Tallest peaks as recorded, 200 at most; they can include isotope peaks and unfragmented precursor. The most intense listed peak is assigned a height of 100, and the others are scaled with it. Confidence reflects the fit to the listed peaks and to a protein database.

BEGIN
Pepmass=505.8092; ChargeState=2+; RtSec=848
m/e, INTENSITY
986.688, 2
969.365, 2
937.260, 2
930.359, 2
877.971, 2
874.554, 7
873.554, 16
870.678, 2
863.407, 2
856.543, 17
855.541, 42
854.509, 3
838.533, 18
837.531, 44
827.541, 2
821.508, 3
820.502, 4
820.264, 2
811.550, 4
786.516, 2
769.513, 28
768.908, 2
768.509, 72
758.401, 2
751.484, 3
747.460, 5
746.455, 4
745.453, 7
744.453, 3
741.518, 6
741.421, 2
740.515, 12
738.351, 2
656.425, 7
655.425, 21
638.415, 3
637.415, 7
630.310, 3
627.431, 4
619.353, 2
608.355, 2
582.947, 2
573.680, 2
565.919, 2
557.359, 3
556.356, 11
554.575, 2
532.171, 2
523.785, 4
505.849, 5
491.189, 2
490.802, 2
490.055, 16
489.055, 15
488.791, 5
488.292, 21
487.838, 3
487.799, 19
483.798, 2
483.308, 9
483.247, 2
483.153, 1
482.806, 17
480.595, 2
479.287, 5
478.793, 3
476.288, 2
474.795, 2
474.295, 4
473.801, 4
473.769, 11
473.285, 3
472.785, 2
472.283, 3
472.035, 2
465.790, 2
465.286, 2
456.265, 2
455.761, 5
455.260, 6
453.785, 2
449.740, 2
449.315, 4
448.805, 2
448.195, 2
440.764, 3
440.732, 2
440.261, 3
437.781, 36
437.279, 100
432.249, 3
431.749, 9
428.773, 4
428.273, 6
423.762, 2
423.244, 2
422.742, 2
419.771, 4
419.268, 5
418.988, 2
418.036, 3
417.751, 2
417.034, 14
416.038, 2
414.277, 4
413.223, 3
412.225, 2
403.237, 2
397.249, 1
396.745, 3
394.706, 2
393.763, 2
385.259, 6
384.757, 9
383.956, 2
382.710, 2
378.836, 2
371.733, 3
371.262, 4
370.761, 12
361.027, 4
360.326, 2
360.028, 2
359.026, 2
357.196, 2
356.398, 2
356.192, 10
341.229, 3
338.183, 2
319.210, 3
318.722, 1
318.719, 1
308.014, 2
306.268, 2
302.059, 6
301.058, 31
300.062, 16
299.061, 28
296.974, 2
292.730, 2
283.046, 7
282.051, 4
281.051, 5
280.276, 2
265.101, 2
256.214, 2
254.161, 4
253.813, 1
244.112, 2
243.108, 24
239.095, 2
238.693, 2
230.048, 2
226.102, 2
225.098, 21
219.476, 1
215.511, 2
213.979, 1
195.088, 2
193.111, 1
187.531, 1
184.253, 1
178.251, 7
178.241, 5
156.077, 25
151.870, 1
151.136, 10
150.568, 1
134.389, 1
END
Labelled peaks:
y1+: 156.077
y2+: 243.108
y3+: 356.192
y4+: 455.260
y7+: 741.421
y8+: 854.509
b3+: 341.229
b5+: 556.356
b6+: 655.425
b7+: 768.509
b7++: 384.757
b8+: 855.541
b8++: 428.273
y2-H2O+: 225.098
y3-H2O+: 338.183
b6-H2O+: 637.415
b6-H2O++: 319.210
b7-NH3+: 751.484
b8-H2O+: 837.531
b8-H2O++: 419.268
a6+: 627.431
a7+: 740.515
a8+: 827.541
y2-H2O+ 13C: 226.102
y2+ 13C: 244.112
y3+ 13C: 357.196
b7++ 13C: 385.259
b8-H2O++ 13C: 419.771
b8++ 13C: 428.773
y4+ 13C: 456.265
b5+ 13C: 557.359
b6-H2O+ 13C: 638.415
b6+ 13C: 656.425
a7+ 13C: 741.518
b7+ 13C: 769.513
b8-H2O+ 13C: 838.533
b8+ 13C: 856.543
Best candidate: RLASKVISH - 99%
Modifications: none
Chemical formula: C44H79N15O12
Theoretical neutral mass: 1009.6033 Da
Share of listed intensity explained: 40%
Cleavages seen: 7 of 8
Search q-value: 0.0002
Protein match: tRNA (32-2'-O)-methyltransferase regulator THADA (THADA, Q6YHU6)
Neutral mass: 1009.604 Da
Order not shown by the fragments: S4-K5

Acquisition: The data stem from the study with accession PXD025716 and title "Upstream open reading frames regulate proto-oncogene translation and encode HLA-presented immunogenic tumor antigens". The sample derives from Homo sapiens. Sample details: material: CD34-enriched hematopoietic progenitor cells from mobilized blood; clinical group: benign (no hematological malignancy); extract: HLA class I peptides (W6/32 immunoaffinity); method: nano-LC-MS/MS, Orbitrap Fusion Lumos, CID, positive. These peptides were analyzed without prior protease digestion. Fragmentation method: CID.